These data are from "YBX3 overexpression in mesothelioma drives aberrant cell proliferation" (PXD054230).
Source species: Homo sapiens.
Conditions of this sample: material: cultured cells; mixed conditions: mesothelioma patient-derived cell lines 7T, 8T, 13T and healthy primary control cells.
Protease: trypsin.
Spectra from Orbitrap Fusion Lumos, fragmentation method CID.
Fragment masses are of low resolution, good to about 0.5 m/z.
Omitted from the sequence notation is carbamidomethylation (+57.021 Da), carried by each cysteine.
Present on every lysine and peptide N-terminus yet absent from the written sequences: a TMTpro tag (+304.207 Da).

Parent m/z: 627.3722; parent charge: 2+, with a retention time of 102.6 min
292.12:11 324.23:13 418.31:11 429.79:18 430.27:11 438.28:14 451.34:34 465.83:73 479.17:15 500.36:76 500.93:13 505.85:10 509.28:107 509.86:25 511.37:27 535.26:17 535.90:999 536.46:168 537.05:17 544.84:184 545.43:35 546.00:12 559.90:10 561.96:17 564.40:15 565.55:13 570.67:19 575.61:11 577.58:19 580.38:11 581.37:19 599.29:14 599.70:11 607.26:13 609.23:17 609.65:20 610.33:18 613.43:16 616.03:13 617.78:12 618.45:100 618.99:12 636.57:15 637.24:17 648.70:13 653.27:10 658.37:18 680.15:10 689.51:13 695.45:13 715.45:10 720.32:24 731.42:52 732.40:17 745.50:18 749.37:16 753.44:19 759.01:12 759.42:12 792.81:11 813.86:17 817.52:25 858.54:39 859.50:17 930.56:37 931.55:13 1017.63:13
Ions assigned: 731.42 = y7-18; 732.40 = y7-18 iso1; 817.52 = b5; 930.56 = b6; 931.55 = b6 iso1
Likeliest peptide: LSLAQLSAF
Confidence in the match: 0.90
Other candidates: none found
Modified residues: only the fixed ones
Formula: C52[13C]7H97N11[15N]2O16
Monoisotopic mass: 1252.7352 Da
Share of listed intensity explained: 5%
Bonds covered: 2 of 8
Organism: Homo sapiens
Precursor neutral mass: 1252.730 Da